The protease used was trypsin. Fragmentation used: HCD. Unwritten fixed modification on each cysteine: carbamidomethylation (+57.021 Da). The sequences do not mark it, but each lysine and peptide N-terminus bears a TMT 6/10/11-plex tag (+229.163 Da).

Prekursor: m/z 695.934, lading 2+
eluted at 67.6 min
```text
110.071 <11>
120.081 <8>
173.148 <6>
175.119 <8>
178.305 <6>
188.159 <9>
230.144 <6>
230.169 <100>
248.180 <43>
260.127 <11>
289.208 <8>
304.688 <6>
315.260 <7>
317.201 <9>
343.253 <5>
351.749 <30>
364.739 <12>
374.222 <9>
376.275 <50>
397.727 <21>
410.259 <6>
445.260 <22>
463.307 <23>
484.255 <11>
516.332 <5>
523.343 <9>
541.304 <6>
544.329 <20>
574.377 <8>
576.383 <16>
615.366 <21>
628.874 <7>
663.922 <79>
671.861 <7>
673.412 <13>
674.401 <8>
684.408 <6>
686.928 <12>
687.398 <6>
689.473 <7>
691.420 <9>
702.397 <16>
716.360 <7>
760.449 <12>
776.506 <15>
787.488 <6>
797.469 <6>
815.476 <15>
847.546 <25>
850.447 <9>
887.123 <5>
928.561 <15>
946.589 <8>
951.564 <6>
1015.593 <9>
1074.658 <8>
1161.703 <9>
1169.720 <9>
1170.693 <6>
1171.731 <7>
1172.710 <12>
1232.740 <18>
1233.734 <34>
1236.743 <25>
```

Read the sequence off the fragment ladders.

For the precursor at m/z 695.934 in charge state 2+, the neutral mass is 1389.853 Da.

Beginning at water plus a proton (19.018), read the y ions from the C-terminus:
y1 376.275: +357.257 = K(+229.16)
y2 463.307: +87.032 = S
y4 689.473: +226.166 = tentatively L/I + L/I
y5 776.506: +87.033 = S
y6 847.546: +71.040 = A
y? 1074.658: +227.112 = maybe L/I + N, or Q + V; order not shown
Gap from the last y ion to MH+: 316.20 = S with the terminal +229.16

b ladder, read from the N-terminal end, beginning with a proton (1.007):
b1 317.201: +316.194 = S with the terminal +229.16
b2 374.222: +57.021 = G
b3 445.260: +71.038 = A
b4 544.329: +99.069 = V
b5 615.366: +71.037 = A
b6 702.397: +87.031 = S
b7 815.476: +113.079 = L/I
b8 928.561: +113.085 = L/I
b9 1015.593: +87.032 = S
Whole peptide (MH+, less water) minus the last b ion: 357.26 = K(+229.16)

Sequence matched: SGAVASLLSK (theoretical mass 1389.860 Da). The mass differences alone cannot distinguish L from I.

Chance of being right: 0.99
Assigned peaks:
- 230.169: whole tag
- 289.208: a1
- 317.201: b1
- 374.222: b2
- 376.275: y1
- 445.260: b3
- 463.307: y2
- 516.332: a4
- 544.329: b4
- 615.366: b5
- 674.401: a6
- 686.928: p-H2O²⁺
- 689.473: y4
- 702.397: b6
- 776.506: y5
- 787.488: a7
- 797.469: b7-H2O
- 815.476: b7
- 847.546: y6
- 928.561: b8
- 1015.593: b9
- 1074.658: y9